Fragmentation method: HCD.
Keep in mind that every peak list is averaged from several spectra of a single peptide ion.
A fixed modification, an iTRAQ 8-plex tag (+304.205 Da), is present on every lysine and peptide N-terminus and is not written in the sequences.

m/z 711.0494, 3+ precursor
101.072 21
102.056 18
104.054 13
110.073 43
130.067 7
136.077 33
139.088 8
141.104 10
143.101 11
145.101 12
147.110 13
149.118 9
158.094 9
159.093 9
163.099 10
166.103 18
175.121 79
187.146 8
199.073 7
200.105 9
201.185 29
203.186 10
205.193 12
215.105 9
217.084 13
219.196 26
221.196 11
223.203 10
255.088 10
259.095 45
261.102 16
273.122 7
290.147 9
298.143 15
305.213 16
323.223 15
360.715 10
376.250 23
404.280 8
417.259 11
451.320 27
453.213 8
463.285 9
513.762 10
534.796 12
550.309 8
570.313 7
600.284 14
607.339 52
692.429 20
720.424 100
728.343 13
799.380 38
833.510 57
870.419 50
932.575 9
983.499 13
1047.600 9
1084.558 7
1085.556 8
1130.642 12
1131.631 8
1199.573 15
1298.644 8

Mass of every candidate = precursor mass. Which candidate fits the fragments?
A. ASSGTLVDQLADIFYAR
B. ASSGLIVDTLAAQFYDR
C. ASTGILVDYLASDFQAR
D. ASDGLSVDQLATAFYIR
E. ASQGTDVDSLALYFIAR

B fits best. Matched b and y ion counts: 5 for A, 19 for B, 3 for C, 3 for D and 3 for E.

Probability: 99%
Fragment assignments:
175.121: y1
290.147: y2
453.213: y3
600.284: y4
728.343: y5
799.380: y6
870.419: y7
983.499: y8
1084.558: y9
1199.573: y10
1298.644: y11
376.250: b1
463.285: b2
550.309: b3
607.339: b4
720.424: b5
833.510: b6
932.575: b7
1047.600: b8
158.094: y1-NH3
273.122: y2-NH3
1130.642: b9-H2O
692.429: a5
199.073: internal DT-H2O
200.105: internal AQ
215.105: internal VD
217.084: internal DT
101.072: immonium Q
136.077: immonium Y
305.213: intact tag
1085.556: y9 isotope
1131.631: b9-H2O isotope